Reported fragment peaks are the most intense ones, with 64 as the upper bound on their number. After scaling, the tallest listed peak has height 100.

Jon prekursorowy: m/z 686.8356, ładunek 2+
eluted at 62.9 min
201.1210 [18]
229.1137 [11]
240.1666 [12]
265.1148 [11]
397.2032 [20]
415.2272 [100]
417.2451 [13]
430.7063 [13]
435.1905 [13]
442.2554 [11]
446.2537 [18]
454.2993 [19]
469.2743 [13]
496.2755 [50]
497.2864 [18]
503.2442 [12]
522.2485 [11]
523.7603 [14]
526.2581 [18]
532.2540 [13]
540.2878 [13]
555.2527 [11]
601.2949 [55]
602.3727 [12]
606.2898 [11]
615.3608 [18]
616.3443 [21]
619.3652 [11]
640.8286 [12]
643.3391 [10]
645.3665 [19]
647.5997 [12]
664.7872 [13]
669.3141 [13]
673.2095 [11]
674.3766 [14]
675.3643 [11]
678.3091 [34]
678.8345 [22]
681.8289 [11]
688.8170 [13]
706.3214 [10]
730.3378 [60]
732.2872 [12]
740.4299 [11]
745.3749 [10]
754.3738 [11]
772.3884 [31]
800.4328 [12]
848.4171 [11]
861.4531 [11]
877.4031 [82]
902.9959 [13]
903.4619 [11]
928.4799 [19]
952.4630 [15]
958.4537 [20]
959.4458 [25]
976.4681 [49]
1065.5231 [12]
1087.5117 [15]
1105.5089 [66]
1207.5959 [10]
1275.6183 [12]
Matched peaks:
* 240.17 = a3
* 397.20 = b4
* 415.23 = y4
* 496.28 = b5
* 526.26 = y5-H2O
* 601.29 = y6
* 643.34 = b6
* 730.34 = y7
* 754.37 = b7-H2O
* 772.39 = b7
* 877.40 = y8
* 958.45 = b9
* 959.45 = y9-NH3
* 976.47 = y9
* 1087.51 = y10-H2O
* 1105.51 = y10
* 1275.62 = y12
Peptide candidates: {"PAVEVFEGEPGNK": "99%"}
Theoretical neutral mass: 1371.6670 Da | Error: -7.6 ppm | Bond coverage: 7 of 12 | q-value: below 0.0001 | Precursor neutral mass: 1371.657 Da | Cleavage: one end was not made by the enzyme | Order taken from the database: A2-V3, G8-E9, P10-K13

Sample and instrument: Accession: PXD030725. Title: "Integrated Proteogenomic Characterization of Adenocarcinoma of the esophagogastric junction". Sample organism: Homo sapiens. Sample details: material: esophagogastric junction tissue. Enzyme: trypsin. Measurements were performed with autoflex as the instrument.